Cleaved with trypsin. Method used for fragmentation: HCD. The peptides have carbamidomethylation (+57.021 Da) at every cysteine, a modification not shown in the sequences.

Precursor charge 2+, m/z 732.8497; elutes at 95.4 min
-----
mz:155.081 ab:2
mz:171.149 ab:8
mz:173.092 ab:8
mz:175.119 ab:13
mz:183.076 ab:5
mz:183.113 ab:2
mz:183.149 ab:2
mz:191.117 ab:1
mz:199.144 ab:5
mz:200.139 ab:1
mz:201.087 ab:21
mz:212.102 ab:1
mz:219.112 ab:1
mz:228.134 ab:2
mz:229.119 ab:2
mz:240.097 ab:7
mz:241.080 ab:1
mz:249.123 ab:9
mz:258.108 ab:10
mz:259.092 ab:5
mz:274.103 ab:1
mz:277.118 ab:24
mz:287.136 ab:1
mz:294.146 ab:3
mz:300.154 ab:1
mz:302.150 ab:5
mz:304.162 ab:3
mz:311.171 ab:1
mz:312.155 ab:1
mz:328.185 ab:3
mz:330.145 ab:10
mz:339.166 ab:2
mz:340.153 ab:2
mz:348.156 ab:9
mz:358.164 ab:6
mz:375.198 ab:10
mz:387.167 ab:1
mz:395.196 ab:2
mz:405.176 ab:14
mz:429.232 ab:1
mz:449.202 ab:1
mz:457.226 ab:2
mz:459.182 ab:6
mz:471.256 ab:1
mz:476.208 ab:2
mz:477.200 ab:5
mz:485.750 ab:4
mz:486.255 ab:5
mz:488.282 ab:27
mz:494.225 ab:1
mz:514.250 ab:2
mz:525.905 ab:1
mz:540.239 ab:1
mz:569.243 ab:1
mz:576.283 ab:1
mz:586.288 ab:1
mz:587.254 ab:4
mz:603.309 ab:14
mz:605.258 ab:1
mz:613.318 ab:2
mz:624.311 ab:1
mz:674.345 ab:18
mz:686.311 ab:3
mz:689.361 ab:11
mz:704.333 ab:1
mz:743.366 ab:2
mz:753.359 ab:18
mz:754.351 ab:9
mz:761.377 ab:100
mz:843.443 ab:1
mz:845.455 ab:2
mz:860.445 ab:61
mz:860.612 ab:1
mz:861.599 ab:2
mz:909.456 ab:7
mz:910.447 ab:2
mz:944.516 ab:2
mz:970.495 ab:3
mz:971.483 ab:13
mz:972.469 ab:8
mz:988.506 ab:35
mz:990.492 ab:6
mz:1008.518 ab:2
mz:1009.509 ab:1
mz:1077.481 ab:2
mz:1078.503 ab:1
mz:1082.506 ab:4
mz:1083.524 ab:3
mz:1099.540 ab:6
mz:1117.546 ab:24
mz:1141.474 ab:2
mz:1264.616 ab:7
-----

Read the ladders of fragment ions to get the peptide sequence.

The precursor has m/z 732.8497 and charge 2+, which gives a neutral mass of 1463.685 Da.

The y ions, taken from the C-terminus, build up from water plus a proton (19.018):
y1 175.119: +156.101 = R
y2 304.162: +129.043 = E
y3 375.198: +71.036 = A
y4 488.282: +113.084 = L/I
y5 603.309: +115.027 = D
y6 674.345: +71.036 = A
y7 761.377: +87.032 = S
y8 860.445: +99.068 = V
y9 988.506: +128.061 = Q
y10 1117.546: +129.040 = E
y11 1264.616: +147.070 = F
Delta (MH+ - last y): 200.08 = tentatively A + E, order unknown

b series from the N-terminal end, starting value H+ (1.007):
b2 201.087: +200.080 = tentatively A + E, order unknown
b3 348.156: +147.069 = F
b4 477.200: +129.044 = E
b5 605.258: +128.058 = Q

From these steps alone: (200.080 Da)FEQVSADLAER. Leu and Ile weigh the same, so both are written L.

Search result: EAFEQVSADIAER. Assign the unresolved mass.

Gap 200.080 -> EA (200.080)
Its calculated mass is 1463.689 Da, and the precursor gives 1463.685.

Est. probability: 99%
Fragment matches: [(173.092, "a2"), (175.119, "y1"), (183.076, "b2-H2O"), (191.117, "internal AF-CO"), (200.139, "internal QV-CO"), (201.087, "b2"), (219.112, "internal AF"), (228.134, "internal QV"), (229.119, "internal DI"), (240.097, "internal EQ-H2O"), (249.123, "internal FE-CO"), (258.108, "internal EQ"), (274.103, "internal SAD"), (277.118, "internal FE"), (287.136, "y2-NH3"), (300.154, "internal ADI"), (304.162, "y2"), (330.145, "b3-H2O"), (348.156, "b3"), (375.198, "y3"), (387.167, "internal FEQ-H2O"), (405.176, "internal FEQ"), (449.202, "a4"), (459.182, "b4-H2O"), (471.256, "y4-NH3"), (477.200, "b4"), (485.750, "y9-H2O 2+"), (486.255, "y9-H2O 2+ iso1"), (488.282, "y4"), (586.288, "y5-NH3"), (603.309, "y5"), (605.258, "b5"), (674.345, "y6"), (686.311, "b6-H2O"), (743.366, "y7-H2O"), (761.377, "y7"), (860.445, "y8"), (970.495, "y9-H2O"), (971.483, "y9-NH3"), (988.506, "y9"), (1099.540, "y10-H2O"), (1117.546, "y10"), (1264.616, "y11")]